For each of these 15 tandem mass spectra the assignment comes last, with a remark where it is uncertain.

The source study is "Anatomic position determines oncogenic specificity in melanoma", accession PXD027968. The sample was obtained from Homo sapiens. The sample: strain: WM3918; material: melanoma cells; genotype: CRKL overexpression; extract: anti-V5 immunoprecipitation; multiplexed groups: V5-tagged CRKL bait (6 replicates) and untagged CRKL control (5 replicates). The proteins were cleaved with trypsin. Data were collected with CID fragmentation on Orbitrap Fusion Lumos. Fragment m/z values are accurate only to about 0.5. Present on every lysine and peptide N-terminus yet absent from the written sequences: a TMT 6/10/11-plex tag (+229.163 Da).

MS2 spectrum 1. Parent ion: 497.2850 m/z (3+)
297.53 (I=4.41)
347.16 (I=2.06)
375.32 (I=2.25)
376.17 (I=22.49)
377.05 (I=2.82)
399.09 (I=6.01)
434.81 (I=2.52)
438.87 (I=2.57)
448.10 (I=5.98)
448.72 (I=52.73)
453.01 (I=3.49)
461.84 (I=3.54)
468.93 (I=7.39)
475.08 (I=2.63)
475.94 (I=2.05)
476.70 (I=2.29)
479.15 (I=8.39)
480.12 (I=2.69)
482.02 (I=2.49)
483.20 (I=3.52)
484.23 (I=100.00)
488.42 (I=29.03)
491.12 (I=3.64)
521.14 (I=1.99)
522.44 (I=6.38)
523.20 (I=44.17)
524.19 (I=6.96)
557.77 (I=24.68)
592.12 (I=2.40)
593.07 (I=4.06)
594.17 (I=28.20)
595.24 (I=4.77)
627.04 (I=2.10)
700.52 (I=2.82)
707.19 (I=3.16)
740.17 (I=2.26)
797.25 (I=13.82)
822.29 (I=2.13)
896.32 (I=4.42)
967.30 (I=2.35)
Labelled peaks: 376.17 = y1 +K, 523.20 = y2 +F, 594.17 = y3 +A, 297.53 = y3^2, 347.16 = y4^2 +V, 740.17 = b5, 797.25 = b6 +G, 399.09 = b6^2, 896.32 = b7 +V, 448.72 = b7^2, 967.30 = b8 +A, 557.77 = b9^2 +F, 484.23 = b8^2 or a3, 377.05 = y1 isotope, 524.19 = y2 isotope, 595.24 = y3 isotope
Candidate peptides: {"N(-17.03)GQDLGVAFK": 0.35, "NGQ(-17.03)DLGVAFK": 0.35, "something unlisted": 0.30}

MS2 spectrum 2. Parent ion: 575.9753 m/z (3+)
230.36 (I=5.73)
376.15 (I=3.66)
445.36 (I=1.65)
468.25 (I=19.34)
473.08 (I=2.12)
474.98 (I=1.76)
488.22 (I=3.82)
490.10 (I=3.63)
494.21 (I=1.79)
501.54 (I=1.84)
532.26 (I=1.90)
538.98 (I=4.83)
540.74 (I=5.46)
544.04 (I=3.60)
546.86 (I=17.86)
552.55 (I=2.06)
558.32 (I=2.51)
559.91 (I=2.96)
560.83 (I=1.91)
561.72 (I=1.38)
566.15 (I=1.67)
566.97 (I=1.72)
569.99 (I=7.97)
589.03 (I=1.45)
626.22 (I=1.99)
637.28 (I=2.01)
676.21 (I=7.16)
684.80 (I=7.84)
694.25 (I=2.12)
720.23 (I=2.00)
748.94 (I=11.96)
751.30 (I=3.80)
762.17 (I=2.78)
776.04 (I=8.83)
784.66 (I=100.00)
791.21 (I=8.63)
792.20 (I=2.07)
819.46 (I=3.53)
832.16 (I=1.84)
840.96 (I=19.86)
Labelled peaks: 376.15 = y1 +K, 490.10 = y2 +N, 637.28 = y3 +F, 694.25 = y4 +G, 751.30 = y5 +G, 468.25 = y6^2 +R(+28.03), 676.21 = b6, 791.21 = b7 +D, 488.22 = b8^2 +R(+28.03), 792.20 = b7 isotope
Candidate peptides: {"GGMGGSDR(+28.03)GGFNK": 0.90}
Precursor error: +0.4 ppm; Species: Homo sapiens; Residues whose order the peaks leave open: G1-S6

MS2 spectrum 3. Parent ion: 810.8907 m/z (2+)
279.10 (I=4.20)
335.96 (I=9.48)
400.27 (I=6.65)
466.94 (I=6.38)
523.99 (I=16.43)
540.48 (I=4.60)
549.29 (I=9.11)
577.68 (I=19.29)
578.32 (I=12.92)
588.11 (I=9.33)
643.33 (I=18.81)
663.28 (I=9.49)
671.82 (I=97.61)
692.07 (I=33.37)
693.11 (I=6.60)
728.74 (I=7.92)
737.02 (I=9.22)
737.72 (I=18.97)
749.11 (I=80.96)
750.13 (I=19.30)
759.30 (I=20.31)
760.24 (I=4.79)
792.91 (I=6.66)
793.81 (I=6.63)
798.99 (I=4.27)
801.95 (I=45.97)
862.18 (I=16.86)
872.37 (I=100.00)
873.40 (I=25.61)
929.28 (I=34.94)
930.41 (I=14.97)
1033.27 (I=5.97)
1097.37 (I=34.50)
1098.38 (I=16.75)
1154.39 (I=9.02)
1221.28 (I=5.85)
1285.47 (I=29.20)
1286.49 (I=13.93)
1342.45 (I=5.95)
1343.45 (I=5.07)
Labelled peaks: 279.10 = y2 +ME, 335.96 = y3 +G, 466.94 = y4 +M, 523.99 = y5 +G, 692.07 = y7 +PA, 749.11 = y8 +G, 862.18 = y9 +I, 1033.27 = y11 +GN, 1221.28 = y13 +GM, 400.27 = b2 +GI, 588.11 = b4 +GM, 759.30 = b6 +GN, 872.37 = b7 +I, 929.28 = b8 +G, 1097.37 = b10 +PA, 1154.39 = b11 +G, 1285.47 = b12 +M, 1342.45 = b13 +G, 801.95 = parent-H2O^2, 693.11 = y7 isotope, 750.13 = y8 isotope, 760.24 = b6 isotope, 873.40 = b7 isotope, 930.41 = b8 isotope, 1098.38 = b10 isotope, 1286.49 = b12 isotope, 1343.45 = b13 isotope
Candidate peptides: {"GIGMGNIGPAGMGME": 0.99}
Precursor error: -0.3 ppm; Species: Homo sapiens; Residues whose order the peaks leave open: G1-I2, G3-M4, G5-N6, P9-A10, M14-E15

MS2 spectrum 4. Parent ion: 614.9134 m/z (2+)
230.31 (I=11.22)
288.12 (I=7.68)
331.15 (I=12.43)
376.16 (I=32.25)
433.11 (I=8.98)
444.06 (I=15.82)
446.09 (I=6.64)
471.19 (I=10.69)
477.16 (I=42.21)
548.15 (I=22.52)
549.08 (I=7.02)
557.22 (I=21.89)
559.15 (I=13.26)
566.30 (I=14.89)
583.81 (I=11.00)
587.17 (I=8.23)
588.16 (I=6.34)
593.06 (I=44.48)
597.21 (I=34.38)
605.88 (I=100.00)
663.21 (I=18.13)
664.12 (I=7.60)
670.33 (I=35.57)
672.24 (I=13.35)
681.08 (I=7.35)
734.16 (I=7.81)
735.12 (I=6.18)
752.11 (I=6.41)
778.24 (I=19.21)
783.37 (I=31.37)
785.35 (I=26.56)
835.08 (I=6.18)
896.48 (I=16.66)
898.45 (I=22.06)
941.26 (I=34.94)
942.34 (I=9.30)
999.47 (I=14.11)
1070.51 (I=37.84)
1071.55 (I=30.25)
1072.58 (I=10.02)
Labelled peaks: 446.09 = y4, 559.15 = y5 +I, 672.24 = y6 +I, 785.35 = y7 +L, 898.45 = y8 +I, 331.15 = b1 +T, 444.06 = b2 +I, 557.22 = b3 +L, 670.33 = b4 +I, 783.37 = b5 +I, 896.48 = b6 +L, 605.88 = parent-H2O^2
Candidate peptides: {"TILIILTGR": 0.99}
Precursor error: +0.4 ppm; Species: Homo sapiens; Residues whose order the peaks leave open: T7-R9

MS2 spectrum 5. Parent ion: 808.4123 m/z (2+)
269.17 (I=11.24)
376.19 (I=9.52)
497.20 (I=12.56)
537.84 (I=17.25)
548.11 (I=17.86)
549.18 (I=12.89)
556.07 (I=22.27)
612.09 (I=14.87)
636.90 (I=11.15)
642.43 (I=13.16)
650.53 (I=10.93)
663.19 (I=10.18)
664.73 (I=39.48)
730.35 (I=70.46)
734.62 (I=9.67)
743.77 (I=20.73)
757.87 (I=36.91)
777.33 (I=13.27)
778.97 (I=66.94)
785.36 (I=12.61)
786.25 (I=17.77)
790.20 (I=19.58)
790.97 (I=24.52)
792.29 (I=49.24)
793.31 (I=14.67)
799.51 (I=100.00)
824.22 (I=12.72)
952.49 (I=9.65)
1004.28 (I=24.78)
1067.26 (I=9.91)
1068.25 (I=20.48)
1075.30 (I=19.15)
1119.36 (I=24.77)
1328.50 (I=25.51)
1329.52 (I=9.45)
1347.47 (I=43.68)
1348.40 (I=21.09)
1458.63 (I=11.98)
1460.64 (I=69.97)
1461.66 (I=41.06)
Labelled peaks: 269.17 = y2 +LH, 497.20 = y4 +LD, 612.09 = y5 +D, 824.22 = y7 +PD, 792.29 = b5, 1004.28 = b7 +PD, 1119.36 = b8 +D, 1347.47 = b10 +LD, 1460.64 = b11 +L, 663.19 = a4, 799.51 = parent-H2O^2, 793.31 = b5 isotope, 1348.40 = b10 isotope, 1461.66 = b11 isotope
Candidate peptides: {"VFNTTPDDLDLH": 0.45, "something unlisted": 0.55}

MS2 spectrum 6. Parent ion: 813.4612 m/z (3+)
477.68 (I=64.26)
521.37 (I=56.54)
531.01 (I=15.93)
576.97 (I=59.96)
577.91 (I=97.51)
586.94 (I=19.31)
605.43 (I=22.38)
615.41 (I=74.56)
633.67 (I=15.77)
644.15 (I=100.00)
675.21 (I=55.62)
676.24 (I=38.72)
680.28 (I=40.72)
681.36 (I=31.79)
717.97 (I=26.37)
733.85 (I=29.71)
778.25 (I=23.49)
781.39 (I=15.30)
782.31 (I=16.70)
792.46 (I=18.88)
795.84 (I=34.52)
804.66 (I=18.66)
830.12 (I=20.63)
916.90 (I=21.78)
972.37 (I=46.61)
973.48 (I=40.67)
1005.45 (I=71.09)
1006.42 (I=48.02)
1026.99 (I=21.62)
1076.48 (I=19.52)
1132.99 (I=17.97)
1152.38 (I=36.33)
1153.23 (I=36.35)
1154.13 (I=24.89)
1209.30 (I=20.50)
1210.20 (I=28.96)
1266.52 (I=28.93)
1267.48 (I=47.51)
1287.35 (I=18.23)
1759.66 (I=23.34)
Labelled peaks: 680.28 = y6, 781.39 = y7 +T, 1005.45 = y9 +E(-18.01)I, 576.97 = y10^2 +F, 605.43 = y11^2 +G, 1266.52 = y12 +G, 633.67 = y12^2, 733.85 = y14^2 +SL, 675.21 = b4, 972.37 = b7 +PTV, 615.41 = b10^2 +SLG, 644.15 = b11^2 +G, 1026.99 = b18^2, 1076.48 = b19^2 +V, 1132.99 = b20^2 +L, 1006.42 = y9 isotope
Candidate peptides: {"MSVQPTVSLGGFE(-18.01)ITPPVVLR": 0.30, "something unlisted": 0.70}

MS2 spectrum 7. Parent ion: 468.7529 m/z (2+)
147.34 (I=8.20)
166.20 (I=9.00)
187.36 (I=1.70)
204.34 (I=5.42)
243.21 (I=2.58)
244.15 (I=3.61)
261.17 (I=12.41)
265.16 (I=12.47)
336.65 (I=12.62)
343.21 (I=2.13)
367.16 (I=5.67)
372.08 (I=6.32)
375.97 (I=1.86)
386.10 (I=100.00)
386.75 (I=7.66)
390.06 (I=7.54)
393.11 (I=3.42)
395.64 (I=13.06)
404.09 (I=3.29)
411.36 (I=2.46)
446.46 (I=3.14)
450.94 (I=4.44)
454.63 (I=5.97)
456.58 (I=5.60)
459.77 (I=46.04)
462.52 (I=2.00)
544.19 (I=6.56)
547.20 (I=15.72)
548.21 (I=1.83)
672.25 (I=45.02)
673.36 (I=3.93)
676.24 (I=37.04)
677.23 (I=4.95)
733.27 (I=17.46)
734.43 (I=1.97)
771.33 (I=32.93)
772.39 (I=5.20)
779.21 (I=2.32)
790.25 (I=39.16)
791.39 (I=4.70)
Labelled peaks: 261.17 = y3 +GGQ, 390.06 = y4 +E, 343.21 = b1 +L, 547.20 = b3 +GF, 676.24 = b4 +E, 733.27 = b5 +G, 790.25 = b6 +G, 459.77 = parent-H2O^2, 548.21 = b3 isotope, 677.23 = b4 isotope, 734.43 = b5 isotope, 791.39 = b6 isotope
Candidate peptides: {"LGFEGGQ": 0.98}
Precursor error: -0.3 ppm; Species: Homo sapiens; Residues whose order the peaks leave open: G2-F3

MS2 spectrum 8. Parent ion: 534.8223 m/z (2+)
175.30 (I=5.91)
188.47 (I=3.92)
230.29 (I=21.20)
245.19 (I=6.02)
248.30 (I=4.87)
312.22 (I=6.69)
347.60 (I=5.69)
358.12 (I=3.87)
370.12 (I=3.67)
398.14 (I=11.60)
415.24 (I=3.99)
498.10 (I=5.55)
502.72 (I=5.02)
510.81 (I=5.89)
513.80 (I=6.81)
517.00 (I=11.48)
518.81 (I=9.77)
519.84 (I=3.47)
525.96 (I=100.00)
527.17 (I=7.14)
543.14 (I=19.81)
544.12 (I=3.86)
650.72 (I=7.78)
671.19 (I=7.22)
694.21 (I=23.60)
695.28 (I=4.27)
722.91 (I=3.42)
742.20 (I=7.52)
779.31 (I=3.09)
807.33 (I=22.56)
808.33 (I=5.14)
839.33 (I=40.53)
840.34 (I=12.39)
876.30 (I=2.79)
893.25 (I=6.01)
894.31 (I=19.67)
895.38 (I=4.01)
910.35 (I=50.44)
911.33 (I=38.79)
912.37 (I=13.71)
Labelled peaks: 543.14 = y5, 671.19 = y6 +Q, 742.20 = y7 +A, 398.14 = b2 +PA, 694.21 = b5 +QPA, 807.33 = b6 +L, 894.31 = b7 +S, 358.12 = y3-NH3, 876.30 = b7-H2O, 370.12 = a2, 498.10 = a3, 779.31 = a6, 525.96 = parent-H2O^2, 544.12 = y5 isotope, 695.28 = b5 isotope, 808.33 = b6 isotope, 895.38 = b7 isotope
Candidate peptides: {"PAQPALSR": 0.99}
Precursor error: +0.9 ppm; Species: Homo sapiens; Residues whose order the peaks leave open: P4-A5

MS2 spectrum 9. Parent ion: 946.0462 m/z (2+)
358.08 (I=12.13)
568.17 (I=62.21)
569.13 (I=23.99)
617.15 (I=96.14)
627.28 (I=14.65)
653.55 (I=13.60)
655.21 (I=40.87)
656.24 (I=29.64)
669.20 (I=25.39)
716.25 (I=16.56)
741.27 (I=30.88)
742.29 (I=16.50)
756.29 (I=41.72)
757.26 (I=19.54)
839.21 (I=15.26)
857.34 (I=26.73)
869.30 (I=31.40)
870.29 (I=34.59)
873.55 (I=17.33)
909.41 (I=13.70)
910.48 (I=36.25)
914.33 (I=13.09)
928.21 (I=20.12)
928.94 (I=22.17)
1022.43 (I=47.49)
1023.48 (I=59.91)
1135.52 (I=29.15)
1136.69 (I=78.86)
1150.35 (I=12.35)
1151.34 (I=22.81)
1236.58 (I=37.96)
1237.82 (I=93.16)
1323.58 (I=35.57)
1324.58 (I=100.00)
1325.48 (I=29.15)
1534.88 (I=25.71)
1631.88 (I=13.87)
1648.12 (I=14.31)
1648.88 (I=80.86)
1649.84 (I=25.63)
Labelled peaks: 358.08 = y3 +NPQ, 568.17 = y5 +PI, 655.21 = y6 +S, 756.29 = y7 +T, 869.30 = y8 +L, 1150.35 = y11 +PAL, 627.28 = b4, 741.27 = b5 +N, 909.41 = b7 +PA, 1022.43 = b8 +L, 1135.52 = b9 +L, 1236.58 = b10 +T, 1323.58 = b11 +S, 569.13 = y5 isotope, 742.29 = b5 isotope, 757.26 = y7 isotope
Candidate peptides: {"NIGLNPALLTSPINPQ": 0.99}
Precursor error: +0.1 ppm; Species: Homo sapiens; Residues whose order the peaks leave open: N1-L4, P6-A7, P12-I13, N14-Q16

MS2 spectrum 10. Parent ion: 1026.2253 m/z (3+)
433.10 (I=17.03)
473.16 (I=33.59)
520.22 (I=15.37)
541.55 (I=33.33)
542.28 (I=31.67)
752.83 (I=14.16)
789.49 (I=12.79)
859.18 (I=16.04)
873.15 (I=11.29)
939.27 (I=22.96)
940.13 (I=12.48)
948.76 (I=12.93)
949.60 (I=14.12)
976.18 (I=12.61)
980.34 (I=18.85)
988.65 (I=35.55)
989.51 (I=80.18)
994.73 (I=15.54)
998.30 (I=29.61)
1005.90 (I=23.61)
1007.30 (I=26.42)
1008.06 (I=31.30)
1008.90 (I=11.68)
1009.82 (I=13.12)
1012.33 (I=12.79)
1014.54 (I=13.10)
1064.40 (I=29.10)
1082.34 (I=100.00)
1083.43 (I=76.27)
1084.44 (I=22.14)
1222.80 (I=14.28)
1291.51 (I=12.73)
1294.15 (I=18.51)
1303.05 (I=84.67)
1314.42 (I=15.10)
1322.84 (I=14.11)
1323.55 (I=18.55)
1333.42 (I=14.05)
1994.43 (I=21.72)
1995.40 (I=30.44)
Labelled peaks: 473.16 = y2 +PK, 789.49 = y6, 1082.34 = y9 +PPV, 541.55 = y9^2, 859.18 = b7, 948.76 = b18^2, 998.30 = b19^2 +V, 1303.05 = b26^2, 1064.40 = y9-H2O, 752.83 = b14-H2O^2, 939.27 = b18-H2O^2, 988.65 = b19-H2O^2, 1083.43 = y9 isotope
Candidate peptides: {"TVGTALSSSGMTSIATNSVPPVSSAAPK": 0.60, "something unlisted": 0.40}

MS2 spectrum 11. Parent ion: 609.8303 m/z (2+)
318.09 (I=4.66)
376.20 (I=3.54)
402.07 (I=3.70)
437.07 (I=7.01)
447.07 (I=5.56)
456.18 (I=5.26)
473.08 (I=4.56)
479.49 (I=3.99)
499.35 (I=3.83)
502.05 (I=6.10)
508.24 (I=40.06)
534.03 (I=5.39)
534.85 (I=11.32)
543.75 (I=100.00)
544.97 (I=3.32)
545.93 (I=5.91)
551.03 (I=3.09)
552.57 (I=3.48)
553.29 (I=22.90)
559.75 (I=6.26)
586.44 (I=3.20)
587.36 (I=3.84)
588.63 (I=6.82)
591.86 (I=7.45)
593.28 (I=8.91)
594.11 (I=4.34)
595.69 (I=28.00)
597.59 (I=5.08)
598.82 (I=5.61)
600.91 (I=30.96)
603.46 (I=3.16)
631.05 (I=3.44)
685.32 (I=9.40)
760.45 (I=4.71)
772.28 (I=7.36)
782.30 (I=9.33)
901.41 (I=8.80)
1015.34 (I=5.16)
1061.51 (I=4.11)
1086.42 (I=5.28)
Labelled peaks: 318.09 = y4, 447.07 = y5 +E, 534.03 = y6 +S, 456.18 = b2 +II, 685.32 = b5 +SAA, 772.28 = b6 +S, 901.41 = b7 +E, 1015.34 = b9 +GG, 1086.42 = b10 +A, 600.91 = parent-H2O^2
Candidate peptides: {"IISAASEGGAN": 0.99}
Precursor error: +0.5 ppm; Species: Homo sapiens; Residues whose order the peaks leave open: I1-I2, S3-A5

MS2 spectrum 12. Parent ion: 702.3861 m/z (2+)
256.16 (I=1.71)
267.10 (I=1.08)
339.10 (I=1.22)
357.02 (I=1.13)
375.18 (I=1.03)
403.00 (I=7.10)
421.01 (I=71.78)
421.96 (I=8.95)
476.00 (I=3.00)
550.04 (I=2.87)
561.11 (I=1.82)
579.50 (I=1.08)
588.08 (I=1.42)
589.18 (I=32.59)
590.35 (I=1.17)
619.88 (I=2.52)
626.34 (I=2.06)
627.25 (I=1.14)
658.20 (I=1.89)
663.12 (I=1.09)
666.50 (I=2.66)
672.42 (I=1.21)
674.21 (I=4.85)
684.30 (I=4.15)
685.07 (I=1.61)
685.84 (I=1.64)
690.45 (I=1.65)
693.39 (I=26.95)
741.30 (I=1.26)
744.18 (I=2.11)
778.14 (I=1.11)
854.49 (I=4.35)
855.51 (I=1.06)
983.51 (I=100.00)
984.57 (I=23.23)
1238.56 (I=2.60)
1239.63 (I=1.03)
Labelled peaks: 421.01 = y4, 550.04 = y5 +E, 626.34 = b4, 741.30 = b5 +D, 854.49 = b6 +L, 983.51 = b7 +E, 1238.56 = b10 +PGT, 403.00 = y4-H2O, 693.39 = parent-H2O^2, 421.96 = y4 isotope, 855.51 = b6 isotope, 984.57 = b7 isotope, 1239.63 = b10 isotope
Candidate peptides: {"AILVDLEPGTM(+15.99)": 0.99}
Precursor error: -0.3 ppm; Residues whose order the peaks leave open: A1-V4, P8-T10

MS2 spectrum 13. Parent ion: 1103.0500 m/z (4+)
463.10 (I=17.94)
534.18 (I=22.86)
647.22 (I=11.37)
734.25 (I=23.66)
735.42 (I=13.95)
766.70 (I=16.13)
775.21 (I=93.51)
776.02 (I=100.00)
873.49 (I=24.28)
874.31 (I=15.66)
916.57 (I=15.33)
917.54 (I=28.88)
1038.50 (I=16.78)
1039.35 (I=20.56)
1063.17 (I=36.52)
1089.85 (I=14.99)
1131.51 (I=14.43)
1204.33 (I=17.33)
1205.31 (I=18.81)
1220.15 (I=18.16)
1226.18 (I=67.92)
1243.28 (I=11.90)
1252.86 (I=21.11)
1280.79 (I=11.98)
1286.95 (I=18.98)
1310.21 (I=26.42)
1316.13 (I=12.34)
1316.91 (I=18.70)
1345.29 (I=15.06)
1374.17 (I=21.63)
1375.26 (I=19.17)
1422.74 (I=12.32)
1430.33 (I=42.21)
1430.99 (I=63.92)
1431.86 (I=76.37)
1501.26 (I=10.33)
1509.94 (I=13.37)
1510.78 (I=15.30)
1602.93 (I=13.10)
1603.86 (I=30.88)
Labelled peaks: 463.10 = y2 +SK, 534.18 = y3 +A, 647.22 = y4 +L, 734.25 = y5 +S, 1204.33 = y11, 873.49 = b12^2, 1038.50 = b15^2 +SGW, 1131.51 = b17^2 +GE, 1252.86 = b20^2 +GGQ, 1374.17 = b22^2 +NE, 1430.99 = b23^2 +I, 1509.94 = b25^2 +GT, 1602.93 = b26^2 +W, 775.21 = b10^2 or y14^2, 735.42 = y5 isotope
Candidate peptides: {"NSNWESSASKPVSGWGEGGQNEIGTWGNGGNASLASK with an M+1 precursor": 0.80, "something unlisted": 0.20}

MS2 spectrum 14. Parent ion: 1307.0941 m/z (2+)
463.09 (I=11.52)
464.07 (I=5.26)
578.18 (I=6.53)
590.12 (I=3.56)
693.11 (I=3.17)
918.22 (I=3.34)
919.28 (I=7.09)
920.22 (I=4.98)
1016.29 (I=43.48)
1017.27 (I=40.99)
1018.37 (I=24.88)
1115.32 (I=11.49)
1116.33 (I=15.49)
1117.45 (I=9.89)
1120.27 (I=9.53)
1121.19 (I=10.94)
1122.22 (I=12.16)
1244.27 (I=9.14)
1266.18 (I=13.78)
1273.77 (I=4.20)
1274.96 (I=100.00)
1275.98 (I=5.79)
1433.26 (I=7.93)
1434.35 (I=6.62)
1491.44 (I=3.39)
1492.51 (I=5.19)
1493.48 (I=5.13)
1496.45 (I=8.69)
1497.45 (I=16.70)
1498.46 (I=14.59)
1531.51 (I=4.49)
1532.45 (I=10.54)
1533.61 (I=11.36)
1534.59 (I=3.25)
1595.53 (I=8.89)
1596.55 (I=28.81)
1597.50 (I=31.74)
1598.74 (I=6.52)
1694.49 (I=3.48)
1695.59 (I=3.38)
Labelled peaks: 463.09 = y2 +SK, 578.18 = y3 +D, 693.11 = y4 +D, 919.28 = y6 +PE, 1016.29 = y7 +P, 1115.32 = y8 +V, 1491.44 = y11 +NM(+15.99)D, 590.12 = b4, 918.22 = b7 +QAE, 1120.27 = b9 +SD, 1496.45 = b12 +NM(+15.99)D, 1595.53 = b13 +V, 920.22 = y6 isotope
Candidate peptides: {"GSSEQAESDNM(+15.99)DVPPEDDSK with an M+2 precursor": 0.90}
Species: Homo sapiens; Residues whose order the peaks leave open: G1-E4, Q5-E7, S8-D9, N10-D12, P15-E16, S19-K20

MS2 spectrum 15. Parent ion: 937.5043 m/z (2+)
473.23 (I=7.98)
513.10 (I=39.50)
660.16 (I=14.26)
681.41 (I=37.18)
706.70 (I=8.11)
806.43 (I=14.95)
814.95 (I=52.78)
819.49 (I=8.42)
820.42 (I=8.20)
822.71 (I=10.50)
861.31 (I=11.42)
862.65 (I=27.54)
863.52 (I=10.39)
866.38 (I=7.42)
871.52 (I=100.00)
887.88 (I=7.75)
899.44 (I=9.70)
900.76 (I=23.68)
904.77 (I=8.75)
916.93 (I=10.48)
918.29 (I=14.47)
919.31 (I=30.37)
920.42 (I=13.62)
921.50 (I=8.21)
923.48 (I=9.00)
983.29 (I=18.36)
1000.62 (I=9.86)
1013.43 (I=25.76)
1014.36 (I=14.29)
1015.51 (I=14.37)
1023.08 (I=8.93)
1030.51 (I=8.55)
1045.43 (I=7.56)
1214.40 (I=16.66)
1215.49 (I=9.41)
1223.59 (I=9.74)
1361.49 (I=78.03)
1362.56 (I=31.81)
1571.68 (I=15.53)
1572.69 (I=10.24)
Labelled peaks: 513.10 = y5, 660.16 = y6 +F, 861.31 = y8 +SN, 681.41 = b5, 866.38 = b7 +NA, 1013.43 = b8 +F, 1214.40 = b10 +SN, 1361.49 = b11 +F, 1571.68 = b13 +PI, 1014.36 = b8 isotope, 1215.49 = b10 isotope, 1362.56 = b11 isotope, 1572.69 = b13 isotope
Candidate peptides: {"GPSPINAFSNFPIGLN": 0.90}
Precursor error: +0.2 ppm; Species: Homo sapiens; Residues whose order the peaks leave open: G1-I5, N6-A7, S9-N10, P12-I13, G14-N16